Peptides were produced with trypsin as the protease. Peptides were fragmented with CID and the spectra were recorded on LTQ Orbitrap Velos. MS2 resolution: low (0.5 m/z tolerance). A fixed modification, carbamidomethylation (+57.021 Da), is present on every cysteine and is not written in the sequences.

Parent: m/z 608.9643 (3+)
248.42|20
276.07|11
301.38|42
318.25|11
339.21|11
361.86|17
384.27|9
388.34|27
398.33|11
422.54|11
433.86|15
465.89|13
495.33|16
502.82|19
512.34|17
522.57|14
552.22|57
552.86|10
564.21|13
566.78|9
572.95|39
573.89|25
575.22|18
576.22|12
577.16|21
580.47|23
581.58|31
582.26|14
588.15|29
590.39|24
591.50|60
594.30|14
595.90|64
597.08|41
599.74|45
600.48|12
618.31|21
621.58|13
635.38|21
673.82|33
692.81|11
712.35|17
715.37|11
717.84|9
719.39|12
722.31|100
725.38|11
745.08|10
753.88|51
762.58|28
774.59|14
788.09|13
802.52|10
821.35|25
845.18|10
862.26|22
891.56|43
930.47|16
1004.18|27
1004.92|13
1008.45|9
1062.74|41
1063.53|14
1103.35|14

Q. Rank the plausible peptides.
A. LGNVAYGSEIVSCSSPGK (99%)

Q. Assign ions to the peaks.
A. y3 = 301.38; y4 = 388.34; y6 = 635.38; y6²⁺ = 318.25; y7 = 722.31; y7²⁺ = 361.86; y8 = 821.35; b4 = 384.27; b9 = 891.56; b10²⁺ = 502.82; b11²⁺ = 552.22; b12²⁺ = 595.90; b14²⁺ = 719.39; b6-H2O = 600.48; b15-H2O²⁺ = 753.88; b6 or y6-NH3 = 618.31

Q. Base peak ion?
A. At m/z 722.31: y7, corresponding to the last 7 residues (SCSSPGK), charge 1+.

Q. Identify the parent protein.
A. NodB homology domain-containing protein (BN1723_014468, A0A0G4MBB0), residues 43 to 60 (shared; other genes: 3).

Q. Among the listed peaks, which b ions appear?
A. b4, b9, b10, b11, b12 and b14.

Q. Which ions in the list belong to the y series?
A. y3, y4, y6, y7 and y8.